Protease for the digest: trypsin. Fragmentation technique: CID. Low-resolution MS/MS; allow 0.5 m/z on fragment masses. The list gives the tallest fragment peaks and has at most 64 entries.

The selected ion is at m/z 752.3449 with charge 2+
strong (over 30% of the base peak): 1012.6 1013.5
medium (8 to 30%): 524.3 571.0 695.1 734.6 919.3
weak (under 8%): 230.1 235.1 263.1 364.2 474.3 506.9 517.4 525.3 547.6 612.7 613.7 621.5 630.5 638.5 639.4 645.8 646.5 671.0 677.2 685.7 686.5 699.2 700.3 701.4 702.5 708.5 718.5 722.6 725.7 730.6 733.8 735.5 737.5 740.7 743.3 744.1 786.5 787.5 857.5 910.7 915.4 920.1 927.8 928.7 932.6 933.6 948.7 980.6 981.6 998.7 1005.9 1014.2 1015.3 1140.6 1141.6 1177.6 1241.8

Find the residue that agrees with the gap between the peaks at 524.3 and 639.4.
The gap comes to 115.1. The residue that fits is aspartate (D), residue mass 115.0.

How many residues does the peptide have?
The peptide has 11 residues.

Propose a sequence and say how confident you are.
DFTKPEFDYWR (confidence 99%)

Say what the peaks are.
[(364.2, "b3"), (474.3, "b4-18"), (506.9, "y7^2"), (524.3, "y3"), (525.3, "y3+i"), (571.0, "y8^2"), (639.4, "y4"), (695.1, "y10^2"), (786.5, "y5"), (787.5, "y5+i"), (915.4, "y6"), (980.6, "b8"), (981.6, "b8+i"), (1012.6, "y7"), (1013.5, "y7+i"), (1140.6, "y8"), (1141.6, "y8+i")]